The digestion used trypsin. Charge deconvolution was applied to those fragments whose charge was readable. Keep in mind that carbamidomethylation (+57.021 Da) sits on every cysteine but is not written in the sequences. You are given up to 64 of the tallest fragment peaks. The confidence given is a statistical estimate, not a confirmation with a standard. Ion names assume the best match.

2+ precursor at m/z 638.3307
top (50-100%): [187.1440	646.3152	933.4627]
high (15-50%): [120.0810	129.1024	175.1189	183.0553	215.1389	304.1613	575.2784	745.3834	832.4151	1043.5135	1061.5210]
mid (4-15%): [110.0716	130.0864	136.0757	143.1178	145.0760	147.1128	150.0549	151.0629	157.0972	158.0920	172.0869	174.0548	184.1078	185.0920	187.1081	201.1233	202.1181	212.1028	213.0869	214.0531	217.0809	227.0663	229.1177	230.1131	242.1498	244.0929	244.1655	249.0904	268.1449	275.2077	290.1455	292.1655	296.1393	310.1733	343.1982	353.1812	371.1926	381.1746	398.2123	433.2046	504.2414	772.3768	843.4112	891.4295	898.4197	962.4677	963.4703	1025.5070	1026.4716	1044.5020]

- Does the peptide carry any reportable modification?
  None.

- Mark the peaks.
  175.12 = y1 +R, 304.16 = y2 +E, 433.20 = y3 +E, 504.24 = y4 +A, 575.28 = y5 +A, 646.32 = y6 +A, 745.38 = y7 +V, 832.42 = y8 +S, 933.46 = y9 +T, 1061.52 = y10 +Q, 215.14 = b2 +TL, 343.20 = b3 +Q, 158.09 = y1-NH3, 1043.51 = y10-H2O, 1044.50 = y10-NH3, 187.14 = a2, 187.11 = int. SV, 202.12 = int. QT-CO, 212.10 = int. QT-H2O, 230.11 = int. QT, 242.15 = int. LQ

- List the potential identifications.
  TLQTSVAAAEER, 0.99

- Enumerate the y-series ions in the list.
  y1, y2, y3, y4, y5, y6, y7, y8, y9 and y10.

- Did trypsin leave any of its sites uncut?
  No missed sites.

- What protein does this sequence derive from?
  Thyroid receptor-interacting protein 11-like isoform X1 (LOC118276679, A0A9R0F092, Spodoptera frugiperda), residues 1329 to 1340 (shared; other genes: 2).